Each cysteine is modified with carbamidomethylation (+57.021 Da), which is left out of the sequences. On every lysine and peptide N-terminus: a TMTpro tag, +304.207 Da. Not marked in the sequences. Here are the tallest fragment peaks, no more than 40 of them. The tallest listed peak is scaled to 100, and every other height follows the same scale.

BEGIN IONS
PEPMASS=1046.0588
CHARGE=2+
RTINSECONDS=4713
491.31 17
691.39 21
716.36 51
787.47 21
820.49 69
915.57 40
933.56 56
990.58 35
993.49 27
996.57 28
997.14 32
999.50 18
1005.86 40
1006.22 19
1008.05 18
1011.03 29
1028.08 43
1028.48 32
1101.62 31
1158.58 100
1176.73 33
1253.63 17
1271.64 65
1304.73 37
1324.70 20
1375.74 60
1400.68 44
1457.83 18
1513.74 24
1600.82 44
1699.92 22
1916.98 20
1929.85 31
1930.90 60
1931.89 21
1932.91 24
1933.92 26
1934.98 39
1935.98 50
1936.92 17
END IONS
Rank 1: SVSLELGGEQAPLAMER (0.99)
Modifications: only the fixed ones
Explained intensity: 58%
Bonds covered: 11 of 16
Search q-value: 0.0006
Source protein: Neopullulanase / Maltodextrin glucosidase (KY5_2221c, A0A291Q692)
Position in protein: 195-211
Precursor neutral mass: 2090.103 Da
Specificity: one end was not made by the enzyme
Marked peaks:
- y6, 716.36
- y7, 787.47
- y8, 915.57
- y10, 1101.62
- y11, 1158.58
- y12, 1271.64
- y13, 1400.68
- y14, 1513.74
- y15, 1600.82
- y16, 1699.92
- b2, 491.31
- b4, 691.39
- b5, 820.49
- b6, 933.56
- b7, 990.58
- b9, 1176.73
- b10, 1304.73
- b11, 1375.74
- b16, 1916.98
- y12-18, 1253.63

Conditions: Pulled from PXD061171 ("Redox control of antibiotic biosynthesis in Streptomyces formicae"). Sample origin: Streptomyces formicae. Experimental condition: material: whole-cell biomass; medium: SFM agar; time: 5 days growth. Cleavage enzyme: trypsin. Mass spectrometer Orbitrap Eclipse, fragmentation CID. Fragments were measured at unit resolution, so match them within 0.5 m/z.